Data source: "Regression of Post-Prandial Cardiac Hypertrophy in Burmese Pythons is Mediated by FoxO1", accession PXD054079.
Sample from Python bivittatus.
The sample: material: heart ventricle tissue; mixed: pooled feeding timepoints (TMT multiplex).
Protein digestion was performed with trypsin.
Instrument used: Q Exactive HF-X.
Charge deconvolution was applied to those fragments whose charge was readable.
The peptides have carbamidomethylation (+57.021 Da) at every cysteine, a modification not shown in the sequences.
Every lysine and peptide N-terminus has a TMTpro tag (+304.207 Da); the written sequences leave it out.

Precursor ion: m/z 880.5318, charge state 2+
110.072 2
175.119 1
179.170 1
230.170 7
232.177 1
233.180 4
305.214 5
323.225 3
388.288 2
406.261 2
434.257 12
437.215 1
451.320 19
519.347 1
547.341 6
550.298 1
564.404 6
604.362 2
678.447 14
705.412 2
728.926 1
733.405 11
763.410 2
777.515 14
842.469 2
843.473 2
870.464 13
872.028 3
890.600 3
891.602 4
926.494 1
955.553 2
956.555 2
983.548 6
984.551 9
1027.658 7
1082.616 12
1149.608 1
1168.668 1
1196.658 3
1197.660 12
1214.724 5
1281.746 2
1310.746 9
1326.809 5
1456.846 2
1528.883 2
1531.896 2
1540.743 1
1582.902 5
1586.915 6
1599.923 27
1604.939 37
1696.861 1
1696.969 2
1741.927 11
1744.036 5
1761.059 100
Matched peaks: 451.32 -> y1, 678.45 -> y3, 777.52 -> y4, 870.46 -> b5, 434.26 -> b1, 1082.62 -> b7, 733.41 -> b4, 1027.66 -> y6, 547.34 -> b2, 983.55 -> b6, 564.40 -> y2, 305.21 -> cleaved tag, 1326.81 -> y9, 1196.66 -> b8, 890.60 -> y5, 110.07 -> immonium H, 705.41 -> a4, 604.36 -> b3, 843.47 -> a5 iso1, 842.47 -> a5, 406.26 -> a1, 956.56 -> a6 iso1, 955.55 -> a6, 519.35 -> a2, 1168.67 -> a8, 437.22 -> int IGEH
Proposed peptide: EIGEHIVNIK
Estimated confidence: 99%
Chemical formula: C67[13C]14H136N16[15N]4O22; Matched intensity: 37%; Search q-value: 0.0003; Source protein: Filamin-A isoform X1 (FLNA, A0A9F2N943); Observed mass: 1759.049 Da